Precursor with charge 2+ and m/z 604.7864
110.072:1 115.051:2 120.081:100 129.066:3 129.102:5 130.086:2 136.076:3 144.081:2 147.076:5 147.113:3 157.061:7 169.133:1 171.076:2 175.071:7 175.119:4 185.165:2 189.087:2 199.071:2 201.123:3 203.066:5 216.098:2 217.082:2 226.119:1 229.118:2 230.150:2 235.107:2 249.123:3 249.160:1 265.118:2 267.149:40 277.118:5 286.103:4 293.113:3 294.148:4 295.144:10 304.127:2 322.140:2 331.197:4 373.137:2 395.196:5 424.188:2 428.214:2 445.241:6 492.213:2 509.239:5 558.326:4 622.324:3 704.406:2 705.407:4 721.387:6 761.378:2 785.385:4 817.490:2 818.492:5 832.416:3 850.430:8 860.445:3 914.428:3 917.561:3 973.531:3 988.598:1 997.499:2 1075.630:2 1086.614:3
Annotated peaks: y1 at 147.113, y2 at 294.148, y3 at 395.196, y4 at 509.239, y5 at 622.324, y6 at 785.385, y7 at 914.428, b2 at 295.144, b3 at 424.188, y1-H2O at 129.102, y1-NH3 at 130.086, y2-CH4SO at 230.150, y2-NH3 at 277.118, y3-CH4SO at 331.197, y4-CH4SO at 445.241, y4-NH3 at 492.213, y5-CH4SO at 558.326, y6-CH4SO at 721.387, y7-CH4SO at 850.430, y8-CH4SO at 997.499, a2 at 267.149, internal NT at 216.098, internal EY-CO at 265.118, internal EY at 293.113, imm F at 120.081, imm Y at 136.076
Best hit: FFEYINTM(+15.99)K
Confidence: confident
Mods: oxidation on M8; Molecular formula: C57H81N11O16S; Monoisotopic mass: 1207.5583 Da; Error: -0.1 ppm; Backbone bonds with an ion: 7 of 8

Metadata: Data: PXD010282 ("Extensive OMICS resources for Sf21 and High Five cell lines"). The study's record names Spodoptera frugiperda and Trichoplusia ni. Conditions of this sample: strain: Sf21; material: cells; extract: tryptic peptides, high pH reversed-phase prefractionated; method: MaxQuant Andromeda peak list, HCD FTMS. Peptides were generated by digestion with trypsin. Fragment peaks have been charge-reduced to 1+ wherever their charge could be determined.